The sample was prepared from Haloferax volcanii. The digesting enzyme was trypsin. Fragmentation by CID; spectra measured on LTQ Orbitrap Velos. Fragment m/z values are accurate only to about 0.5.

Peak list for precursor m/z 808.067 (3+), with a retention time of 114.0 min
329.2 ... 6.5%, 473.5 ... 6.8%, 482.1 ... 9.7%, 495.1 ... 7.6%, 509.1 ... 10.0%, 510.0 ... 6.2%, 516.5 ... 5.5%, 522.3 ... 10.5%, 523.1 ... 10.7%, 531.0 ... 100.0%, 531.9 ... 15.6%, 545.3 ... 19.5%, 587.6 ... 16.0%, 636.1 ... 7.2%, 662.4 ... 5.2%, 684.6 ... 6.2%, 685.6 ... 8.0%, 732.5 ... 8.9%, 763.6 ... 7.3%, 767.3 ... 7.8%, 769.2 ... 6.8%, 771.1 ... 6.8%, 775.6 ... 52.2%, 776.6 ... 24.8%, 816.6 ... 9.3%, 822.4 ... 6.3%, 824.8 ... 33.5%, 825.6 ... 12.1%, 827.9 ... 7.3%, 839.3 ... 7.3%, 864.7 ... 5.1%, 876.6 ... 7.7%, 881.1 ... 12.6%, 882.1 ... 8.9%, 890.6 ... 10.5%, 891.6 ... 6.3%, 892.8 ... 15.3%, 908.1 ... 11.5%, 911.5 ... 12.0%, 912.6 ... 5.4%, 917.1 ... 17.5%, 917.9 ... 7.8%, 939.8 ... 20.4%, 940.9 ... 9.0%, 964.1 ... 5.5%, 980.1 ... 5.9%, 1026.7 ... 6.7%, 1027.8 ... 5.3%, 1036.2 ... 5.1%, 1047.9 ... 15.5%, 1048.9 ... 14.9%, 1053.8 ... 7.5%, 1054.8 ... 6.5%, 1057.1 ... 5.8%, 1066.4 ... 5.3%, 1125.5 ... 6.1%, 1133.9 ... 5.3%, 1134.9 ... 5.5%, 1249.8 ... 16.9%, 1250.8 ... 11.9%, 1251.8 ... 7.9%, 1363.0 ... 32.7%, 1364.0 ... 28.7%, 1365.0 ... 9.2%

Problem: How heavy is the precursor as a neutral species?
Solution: 2421.179 Da, the result of (m/z minus 1.00728) times 3.

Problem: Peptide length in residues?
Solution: 21 residues long.

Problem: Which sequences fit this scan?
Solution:
  RGDTDRMLDLPVYDLMTSPAR	0.99

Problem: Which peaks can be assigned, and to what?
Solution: 662.4: y(6), 775.6: y(7), 890.6: y(8), 1053.8: y(9), 1249.8: y(11), 1363.0: y(12), 939.8: y(16)^2, 1047.9: y(18)^2, 1133.9: y(20)^2, 329.2: b(3), 545.3: b(5), 473.5: b(8)^2, 531.0: b(9)^2, 587.6: b(10)^2, 636.1: b(11)^2, 685.6: b(12)^2, 824.8: b(14)^2, 881.1: b(15)^2, 776.6: y(7) isotope, 891.6: y(8) isotope, 1250.8: y(11) isotope, 1364.0: y(12) isotope

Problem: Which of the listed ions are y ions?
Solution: y6, y7, y8, y9, y11, y12, y16, y18 and y20.

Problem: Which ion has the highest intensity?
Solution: It is b(9)^2 at m/z 531.0: the first 9 residues (RGDTDRMLD), charge 2+.

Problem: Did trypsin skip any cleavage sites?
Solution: Yes: after R1 and R6 (2 in all).

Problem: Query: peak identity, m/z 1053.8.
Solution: mz=1053.8; ion=y(9); description=the last 9 residues (YDLMTSPAR), charge 1+